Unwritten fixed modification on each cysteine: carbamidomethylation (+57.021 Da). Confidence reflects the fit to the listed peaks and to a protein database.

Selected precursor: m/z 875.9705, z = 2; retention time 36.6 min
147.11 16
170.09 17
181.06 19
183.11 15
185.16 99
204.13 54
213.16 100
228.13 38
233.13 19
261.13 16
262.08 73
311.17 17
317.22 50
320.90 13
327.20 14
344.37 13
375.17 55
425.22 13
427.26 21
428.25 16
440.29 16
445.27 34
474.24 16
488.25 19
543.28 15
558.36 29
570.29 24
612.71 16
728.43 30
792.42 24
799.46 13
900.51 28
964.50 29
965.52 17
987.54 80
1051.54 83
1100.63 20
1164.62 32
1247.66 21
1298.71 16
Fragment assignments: 147.11: y(1), 185.16: a(2), 204.13: y(2), 213.16: b(2), 228.13: int(LN), 233.13: int(M[Oxidation]I-CO), 261.13: int(M[Oxidation]I), 262.08: int(NM[Oxidation]), 317.22: y(3), 327.20: int(VLN), 375.17: int(LNM[Oxidation]), 427.26: y(4)-H2O, 428.25: y(4)-NH3, 440.29: b(4), 445.27: y(4), 474.24: int(VLNM[Oxidation]), 488.25: int(LNM[Oxidation]I), 558.36: y(5), 570.29: b(5)-NH3, 728.43: y(7)-CH4SO, 792.42: y(7), 799.46: y(8)-CH4SO, 900.51: y(9)-CH4SO, 964.50: y(9), 987.54: y(10)-CH4SO, 1051.54: y(10), 1100.63: y(11)-CH4SO, 1164.62: y(11), 1247.66: y(12)-CH4SO
Match: LVLNM[Oxidation]ISTASM[Oxidation]IQLGK
Estimated confidence: almost certain, 99%
Other candidates: nothing close
Modifications: oxidation on M5 and oxidation on M11
Theoretical neutral mass: 1749.9369 Da
Error: -6.0 ppm
Explained intensity: 86%
Organism: Flavobacterium johnsoniae

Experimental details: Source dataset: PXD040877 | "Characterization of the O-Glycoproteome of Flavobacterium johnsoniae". Sample: Flavobacterium johnsoniae UW101. Recorded for this sample: strain: UW101; material: soluble fraction; extract: SDS-PAGE gel bands, trypsin digest. enzyme=trypsin. These spectra were measured on Orbitrap Fusion Lumos.